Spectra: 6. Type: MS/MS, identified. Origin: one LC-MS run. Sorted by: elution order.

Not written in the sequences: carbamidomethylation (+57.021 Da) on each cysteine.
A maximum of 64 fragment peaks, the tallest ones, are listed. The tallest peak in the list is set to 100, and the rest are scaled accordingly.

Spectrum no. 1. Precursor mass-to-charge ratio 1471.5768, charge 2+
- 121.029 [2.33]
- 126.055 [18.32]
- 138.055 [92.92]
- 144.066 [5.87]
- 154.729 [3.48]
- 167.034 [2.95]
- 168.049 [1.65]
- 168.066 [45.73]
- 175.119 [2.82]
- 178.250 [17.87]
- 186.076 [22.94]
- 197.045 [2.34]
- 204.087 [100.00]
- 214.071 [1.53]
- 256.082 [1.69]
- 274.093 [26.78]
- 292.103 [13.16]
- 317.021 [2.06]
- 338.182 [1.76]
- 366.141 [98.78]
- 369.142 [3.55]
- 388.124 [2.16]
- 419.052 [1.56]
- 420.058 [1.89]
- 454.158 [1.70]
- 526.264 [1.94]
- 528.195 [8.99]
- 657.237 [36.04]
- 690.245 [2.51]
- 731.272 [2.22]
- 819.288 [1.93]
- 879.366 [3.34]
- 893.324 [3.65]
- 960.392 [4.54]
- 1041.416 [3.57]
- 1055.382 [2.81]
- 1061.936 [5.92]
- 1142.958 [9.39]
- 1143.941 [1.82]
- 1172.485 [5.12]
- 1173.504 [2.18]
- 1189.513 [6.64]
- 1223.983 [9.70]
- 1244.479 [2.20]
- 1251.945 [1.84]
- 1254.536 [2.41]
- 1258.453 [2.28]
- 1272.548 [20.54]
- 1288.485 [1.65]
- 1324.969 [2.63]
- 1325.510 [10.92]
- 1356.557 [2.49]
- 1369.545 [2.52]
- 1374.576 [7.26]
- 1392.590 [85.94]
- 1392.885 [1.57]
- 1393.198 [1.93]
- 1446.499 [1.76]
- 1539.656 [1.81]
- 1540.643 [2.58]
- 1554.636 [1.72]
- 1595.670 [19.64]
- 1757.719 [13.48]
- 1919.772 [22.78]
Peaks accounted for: {"ox HexNAc fragment": 138.055, "ox HexNAc fragment": 144.066, "ox HexNAc-2H2O": 168.066, "y1": 175.119, "ox HexNAc-H2O": 186.076, "ox HexNAc": 204.087, "y2": 338.182, "ox HexHexNAc": 366.141, "b3-18": 369.142, "y4": 526.264, "ox Hex2HexNAc": 528.195, "Y3^2": 879.366, "Y4^2": 960.392, "Y5^2": 1041.416, "Y0": 1189.513, "Y1": 1392.590, "Y2": 1595.670, "Y3": 1757.719, "Y4": 1919.772}
Candidate: EEQYNSTYR, glycosylated (about 1753 Da of glycan, composition uncertain) (prob. 0.90)

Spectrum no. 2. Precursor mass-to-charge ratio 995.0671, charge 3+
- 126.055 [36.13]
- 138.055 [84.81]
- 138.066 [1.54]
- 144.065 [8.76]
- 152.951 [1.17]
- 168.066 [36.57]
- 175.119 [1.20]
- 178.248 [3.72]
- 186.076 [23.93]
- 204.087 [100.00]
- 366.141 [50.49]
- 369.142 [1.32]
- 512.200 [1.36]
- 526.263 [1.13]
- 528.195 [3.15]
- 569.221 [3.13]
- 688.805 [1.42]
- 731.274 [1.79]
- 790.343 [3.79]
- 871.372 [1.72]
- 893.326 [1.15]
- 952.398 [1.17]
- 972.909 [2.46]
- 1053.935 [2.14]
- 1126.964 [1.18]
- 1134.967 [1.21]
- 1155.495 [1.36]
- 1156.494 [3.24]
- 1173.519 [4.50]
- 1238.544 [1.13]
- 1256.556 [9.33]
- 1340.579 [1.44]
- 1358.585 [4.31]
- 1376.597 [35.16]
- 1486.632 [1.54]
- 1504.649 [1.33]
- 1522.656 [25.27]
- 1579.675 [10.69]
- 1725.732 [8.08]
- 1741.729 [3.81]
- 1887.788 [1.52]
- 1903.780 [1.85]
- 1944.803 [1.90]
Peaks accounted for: {"ox HexNAc fragment": 138.055, "ox HexNAc fragment": 144.065, "ox HexNAc-2H2O": 168.066, "y1": 175.119, "ox HexNAc-H2O": 186.076, "ox HexNAc": 204.087, "ox HexHexNAc": 366.141, "b3-18": 369.142, "ox HexHexNAcFuc": 512.200, "y4": 526.263, "ox Hex2HexNAc": 528.195, "Y1^2": 688.805, "Y2^2": 790.343, "Y3^2": 871.372, "Y4^2": 952.398, "Y0": 1173.519, "Y1": 1376.597, "Y1+Fuc": 1522.656, "Y2": 1579.675, "Y2+Fuc": 1725.732, "Y3": 1741.729, "Y4": 1903.780}
Candidate: EEQFN(+1809.67)STYR (prob. 0.90)
Monoisotopic mass: 2982.1759 Da
Mass error: +1.2 ppm
Share of listed intensity explained: 83%
Protein's organism: Homo sapiens

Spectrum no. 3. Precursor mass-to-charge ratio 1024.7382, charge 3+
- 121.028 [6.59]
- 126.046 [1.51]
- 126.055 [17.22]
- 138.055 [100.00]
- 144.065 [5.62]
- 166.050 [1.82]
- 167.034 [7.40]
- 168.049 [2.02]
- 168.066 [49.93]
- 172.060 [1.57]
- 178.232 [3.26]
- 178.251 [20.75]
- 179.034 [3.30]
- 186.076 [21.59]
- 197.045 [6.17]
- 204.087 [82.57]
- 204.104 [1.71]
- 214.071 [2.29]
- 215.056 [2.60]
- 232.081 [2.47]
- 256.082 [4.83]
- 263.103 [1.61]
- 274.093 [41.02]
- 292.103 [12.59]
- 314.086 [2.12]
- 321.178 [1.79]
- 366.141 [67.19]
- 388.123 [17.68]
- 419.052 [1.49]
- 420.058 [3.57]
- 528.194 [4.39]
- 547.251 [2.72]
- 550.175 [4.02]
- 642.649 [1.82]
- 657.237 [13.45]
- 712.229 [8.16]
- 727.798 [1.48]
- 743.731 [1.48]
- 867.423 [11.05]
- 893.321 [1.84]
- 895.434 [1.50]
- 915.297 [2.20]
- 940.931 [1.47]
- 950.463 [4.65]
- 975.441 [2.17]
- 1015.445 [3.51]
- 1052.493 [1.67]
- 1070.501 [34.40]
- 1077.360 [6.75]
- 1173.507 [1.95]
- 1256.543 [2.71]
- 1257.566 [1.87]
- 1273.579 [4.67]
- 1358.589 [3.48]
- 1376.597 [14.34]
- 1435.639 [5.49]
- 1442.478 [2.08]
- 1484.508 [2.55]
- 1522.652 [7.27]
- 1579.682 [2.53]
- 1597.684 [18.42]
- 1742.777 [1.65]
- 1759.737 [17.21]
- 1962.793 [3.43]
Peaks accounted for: {"ox HexNAc fragment": 138.055, "ox HexNAc fragment": 144.065, "ox HexNAc-2H2O": 168.066, "ox HexNAc-H2O": 186.076, "ox HexNAc": 204.087, "b2": 263.103, "ox NeuAc-H2O": 274.093, "ox NeuAc": 292.103, "y3": 321.178, "ox HexHexNAc": 366.141, "ox Hex2HexNAc": 528.194, "b5": 547.251, "ox HexHexNAcNeuAc": 657.237, "Y0": 867.423, "Y1": 1070.501, "Y2": 1273.579, "Y3": 1435.639, "Y4": 1597.684, "Y5": 1759.737}
Candidate: DFVN(+2204.77)ASSK (prob. 0.90)
Monoisotopic mass: 3071.1858 Da
Mass error: +2.3 ppm
Share of listed intensity explained: 72%
Protein's organism: Homo sapiens

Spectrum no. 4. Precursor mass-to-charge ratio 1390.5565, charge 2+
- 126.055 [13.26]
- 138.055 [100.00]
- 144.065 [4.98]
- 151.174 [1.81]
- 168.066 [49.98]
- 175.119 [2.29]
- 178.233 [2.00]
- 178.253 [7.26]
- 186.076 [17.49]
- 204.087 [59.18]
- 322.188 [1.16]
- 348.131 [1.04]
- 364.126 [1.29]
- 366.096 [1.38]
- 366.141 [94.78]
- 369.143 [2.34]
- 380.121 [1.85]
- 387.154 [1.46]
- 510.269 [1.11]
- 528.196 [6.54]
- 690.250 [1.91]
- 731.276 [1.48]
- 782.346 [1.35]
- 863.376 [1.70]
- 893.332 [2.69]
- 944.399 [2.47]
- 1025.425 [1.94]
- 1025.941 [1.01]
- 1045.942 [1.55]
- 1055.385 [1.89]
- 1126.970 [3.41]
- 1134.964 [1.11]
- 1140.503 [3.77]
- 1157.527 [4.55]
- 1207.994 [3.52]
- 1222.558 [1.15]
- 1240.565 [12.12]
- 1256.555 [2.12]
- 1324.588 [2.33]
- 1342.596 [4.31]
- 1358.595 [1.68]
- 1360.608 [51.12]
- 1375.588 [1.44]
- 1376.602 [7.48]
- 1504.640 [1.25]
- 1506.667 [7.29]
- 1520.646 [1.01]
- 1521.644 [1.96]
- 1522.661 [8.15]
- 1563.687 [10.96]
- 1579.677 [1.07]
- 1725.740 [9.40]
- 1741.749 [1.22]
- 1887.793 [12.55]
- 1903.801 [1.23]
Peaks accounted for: {"ox HexNAc fragment": 138.055, "ox HexNAc fragment": 144.065, "ox HexNAc-2H2O": 168.066, "y1": 175.119, "ox HexNAc-H2O": 186.076, "ox HexNAc": 204.087, "y2": 322.188, "ox HexHexNAc": 366.141, "b3-18": 369.143, "b3": 387.154, "y4": 510.269, "ox Hex2HexNAc": 528.196, "Y2^2": 782.346, "Y3^2": 863.376, "Y4^2": 944.399, "Y5^2": 1025.425, "Y0": 1157.527, "Y1": 1360.608, "Y2": 1563.687, "Y3": 1725.740, "Y4": 1887.793}
Candidate: EEQFNSTFR, glycosylated (about 1623 Da of glycan, composition uncertain) (prob. 0.90)

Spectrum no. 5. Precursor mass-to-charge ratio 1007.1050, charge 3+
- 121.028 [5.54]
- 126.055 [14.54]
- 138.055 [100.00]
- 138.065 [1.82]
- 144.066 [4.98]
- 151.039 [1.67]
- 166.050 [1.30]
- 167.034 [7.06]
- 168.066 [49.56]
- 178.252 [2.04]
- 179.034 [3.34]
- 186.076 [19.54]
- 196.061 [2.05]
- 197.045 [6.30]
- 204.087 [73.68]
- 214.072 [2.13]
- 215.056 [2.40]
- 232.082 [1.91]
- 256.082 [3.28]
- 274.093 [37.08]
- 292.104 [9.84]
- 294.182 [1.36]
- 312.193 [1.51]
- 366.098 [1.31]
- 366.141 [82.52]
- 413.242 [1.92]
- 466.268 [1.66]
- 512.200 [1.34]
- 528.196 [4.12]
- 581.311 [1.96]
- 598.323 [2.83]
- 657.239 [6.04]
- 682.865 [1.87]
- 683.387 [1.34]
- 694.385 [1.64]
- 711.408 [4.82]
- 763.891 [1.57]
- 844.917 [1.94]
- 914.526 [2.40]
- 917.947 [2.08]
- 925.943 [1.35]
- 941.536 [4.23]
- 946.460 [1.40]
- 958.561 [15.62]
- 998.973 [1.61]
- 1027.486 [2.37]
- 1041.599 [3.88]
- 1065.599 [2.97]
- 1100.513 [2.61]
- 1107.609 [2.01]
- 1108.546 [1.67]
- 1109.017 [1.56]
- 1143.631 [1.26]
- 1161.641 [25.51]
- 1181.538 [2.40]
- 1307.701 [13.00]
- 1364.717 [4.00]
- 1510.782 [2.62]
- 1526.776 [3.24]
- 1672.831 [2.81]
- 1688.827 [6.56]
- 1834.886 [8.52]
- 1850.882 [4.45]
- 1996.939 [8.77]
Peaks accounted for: {"ox HexNAc fragment": 138.055, "ox HexNAc fragment": 144.066, "ox HexNAc-2H2O": 168.066, "ox HexNAc-H2O": 186.076, "ox HexNAc": 204.087, "ox NeuAc-H2O": 274.093, "ox NeuAc": 292.104, "b3-18": 294.182, "b3": 312.193, "ox HexHexNAc": 366.141, "b4": 413.242, "b5-18": 466.268, "ox HexHexNAcFuc": 512.200, "ox Hex2HexNAc": 528.196, "Y1^2": 581.311, "b6": 598.323, "ox HexHexNAcNeuAc": 657.239, "Y2^2": 682.865, "b7-17": 694.385, "b7": 711.408, "Y3^2": 763.891, "Y4^2": 844.917, "Y5^2": 925.943, "Y0": 958.561, "Y1": 1161.641, "Y1+Fuc": 1307.701, "Y2": 1364.717, "Y2+Fuc": 1510.782, "Y3": 1526.776, "Y4": 1688.827, "Y5": 1850.882}
Candidate: TPLTAN(+2059.73)ITK selected as M+1 (prob. 0.90)
Monoisotopic mass: 3017.2844 Da
Share of listed intensity explained: 82%

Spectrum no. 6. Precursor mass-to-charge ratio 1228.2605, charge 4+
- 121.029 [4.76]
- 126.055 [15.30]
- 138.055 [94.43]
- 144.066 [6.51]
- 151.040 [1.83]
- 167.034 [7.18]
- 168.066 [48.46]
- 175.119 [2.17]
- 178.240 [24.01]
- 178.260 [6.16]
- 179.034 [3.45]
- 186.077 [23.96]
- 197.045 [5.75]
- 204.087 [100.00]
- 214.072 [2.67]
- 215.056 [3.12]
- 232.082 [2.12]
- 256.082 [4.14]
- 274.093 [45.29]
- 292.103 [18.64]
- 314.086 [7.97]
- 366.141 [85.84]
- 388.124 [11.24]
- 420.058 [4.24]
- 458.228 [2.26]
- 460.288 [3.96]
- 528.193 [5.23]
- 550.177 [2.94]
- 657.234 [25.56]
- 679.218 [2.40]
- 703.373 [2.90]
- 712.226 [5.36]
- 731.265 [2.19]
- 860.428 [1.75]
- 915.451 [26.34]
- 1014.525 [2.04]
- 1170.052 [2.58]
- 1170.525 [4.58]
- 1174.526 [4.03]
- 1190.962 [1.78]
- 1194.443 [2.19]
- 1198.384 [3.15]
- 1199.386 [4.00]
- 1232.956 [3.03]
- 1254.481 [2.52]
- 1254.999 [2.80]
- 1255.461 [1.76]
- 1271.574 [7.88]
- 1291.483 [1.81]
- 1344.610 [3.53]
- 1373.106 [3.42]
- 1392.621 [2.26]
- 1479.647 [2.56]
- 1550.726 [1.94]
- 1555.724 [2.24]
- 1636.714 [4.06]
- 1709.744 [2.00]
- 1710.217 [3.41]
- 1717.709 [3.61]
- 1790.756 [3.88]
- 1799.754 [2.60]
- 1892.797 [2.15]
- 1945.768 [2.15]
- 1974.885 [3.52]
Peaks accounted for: {"ox HexNAc fragment": 138.055, "ox HexNAc fragment": 144.066, "ox HexNAc-2H2O": 168.066, "y1": 175.119, "ox HexNAc-H2O": 186.077, "ox HexNAc": 204.087, "ox NeuAc-H2O": 274.093, "ox NeuAc": 292.103, "ox HexHexNAc": 366.141, "y8^2": 458.228, "y4": 460.288, "ox Hex2HexNAc": 528.193, "ox HexHexNAcNeuAc": 657.234, "y6": 703.373, "b8": 860.428, "y8": 915.451, "y9": 1014.525, "Y0^2": 1170.052, "Y1^2": 1271.574, "Y1+Fuc^2": 1344.610, "Y2^2": 1373.106, "y12": 1392.621, "y13": 1479.647, "b15": 1636.714}
Candidate: GLTFQQNASSMCVPDQDTAIR, glycosylated (about 2571 Da of glycan, composition uncertain) (prob. 0.90)

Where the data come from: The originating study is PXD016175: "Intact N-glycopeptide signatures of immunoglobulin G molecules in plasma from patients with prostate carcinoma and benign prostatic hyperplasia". Source organism: Homo sapiens. Experimental condition: material: blood plasma, purified IgG; clinical group: benign prostatic hyperplasia; extract: HILIC N-glycopeptide enrichment. Peptides were produced with trypsin as the protease. Fragmentation: HCD; instrument: Orbitrap Fusion Lumos.